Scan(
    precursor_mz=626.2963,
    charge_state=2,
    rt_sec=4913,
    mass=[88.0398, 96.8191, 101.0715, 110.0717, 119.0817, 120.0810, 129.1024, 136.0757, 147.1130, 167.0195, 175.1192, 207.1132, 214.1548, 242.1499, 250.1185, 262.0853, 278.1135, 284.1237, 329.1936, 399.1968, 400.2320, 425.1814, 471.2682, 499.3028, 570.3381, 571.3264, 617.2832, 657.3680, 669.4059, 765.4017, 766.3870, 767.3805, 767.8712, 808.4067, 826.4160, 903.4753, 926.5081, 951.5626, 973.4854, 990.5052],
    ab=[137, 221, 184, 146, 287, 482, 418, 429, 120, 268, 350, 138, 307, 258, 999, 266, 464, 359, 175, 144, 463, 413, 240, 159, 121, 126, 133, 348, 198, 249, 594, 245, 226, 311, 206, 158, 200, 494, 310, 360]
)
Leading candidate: TC[+57.0215]SSM[+15.9949]GLGIGPR (confidence 0.99)
Calculated mass: 1250.5747 Da; Precursor mass error: +2.6 ppm; Backbone bonds with an ion: 6 of 11; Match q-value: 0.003; Observed mass: 1250.578 Da; Peptide ends: one end was not made by the enzyme
Peak labels: 175.1192 y1+ +R; 329.1936 y3+ +GP; 499.3028 y5+ +GI; 669.4059 y7+ +GL; 903.4753 y9+ +SM[+15.9949]; 990.5052 y10+ +S; 262.0853 b2+ +TC[+57.0215]; 926.5081 y10-CH4SO+; 973.4854 y10-NH3+

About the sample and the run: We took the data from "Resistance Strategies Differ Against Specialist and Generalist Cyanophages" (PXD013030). Sample conditions: organism: Synechococcus; treatment: uninfected. Cleaved with trypsin. Instrument: Q Exactive (fragmentation by HCD).